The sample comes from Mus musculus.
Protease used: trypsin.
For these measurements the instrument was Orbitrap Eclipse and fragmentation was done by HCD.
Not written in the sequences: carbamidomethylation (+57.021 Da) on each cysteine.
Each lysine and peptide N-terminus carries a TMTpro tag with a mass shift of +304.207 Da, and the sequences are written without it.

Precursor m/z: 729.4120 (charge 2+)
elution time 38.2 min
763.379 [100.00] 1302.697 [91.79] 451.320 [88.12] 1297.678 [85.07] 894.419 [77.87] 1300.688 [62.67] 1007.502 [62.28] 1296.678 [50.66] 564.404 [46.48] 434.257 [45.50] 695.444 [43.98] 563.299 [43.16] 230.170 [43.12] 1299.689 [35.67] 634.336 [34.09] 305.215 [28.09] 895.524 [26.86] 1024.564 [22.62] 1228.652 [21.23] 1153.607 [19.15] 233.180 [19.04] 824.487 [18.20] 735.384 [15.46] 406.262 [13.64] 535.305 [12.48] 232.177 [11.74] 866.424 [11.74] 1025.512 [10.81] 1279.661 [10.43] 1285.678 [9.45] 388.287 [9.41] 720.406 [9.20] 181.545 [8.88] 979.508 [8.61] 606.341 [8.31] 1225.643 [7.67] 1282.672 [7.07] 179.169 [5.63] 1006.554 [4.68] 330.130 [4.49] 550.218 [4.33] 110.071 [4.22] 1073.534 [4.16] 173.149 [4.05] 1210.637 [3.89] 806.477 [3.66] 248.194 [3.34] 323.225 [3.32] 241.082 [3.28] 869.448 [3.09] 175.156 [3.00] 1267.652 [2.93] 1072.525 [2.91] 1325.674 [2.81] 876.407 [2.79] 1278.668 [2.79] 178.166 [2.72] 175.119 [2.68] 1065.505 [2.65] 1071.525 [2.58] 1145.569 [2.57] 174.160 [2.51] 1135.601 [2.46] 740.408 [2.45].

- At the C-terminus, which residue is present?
  That is lysine (K).

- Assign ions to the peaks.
  y1 451.320, y2 564.404, y3 695.444, y4 824.487, y5 895.524, y6 1024.564, b1 434.257, b2 563.299, b3 634.336, b4 763.379, b5 894.419, b6 1007.502, y4-18 806.477, y6-18 1006.554, b5-18 876.407, a1 406.262, a2 535.305, a3 606.341, a4 735.384, a5 866.424, a6 979.508, precursor-18^2+ 720.406, int EAE 330.130, whole tag 305.215

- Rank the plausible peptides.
  EEAEMLK (prob. 99%)

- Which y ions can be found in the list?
  y1, y2, y3, y4, y5 and y6.

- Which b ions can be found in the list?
  b1, b2, b3, b4, b5 and b6.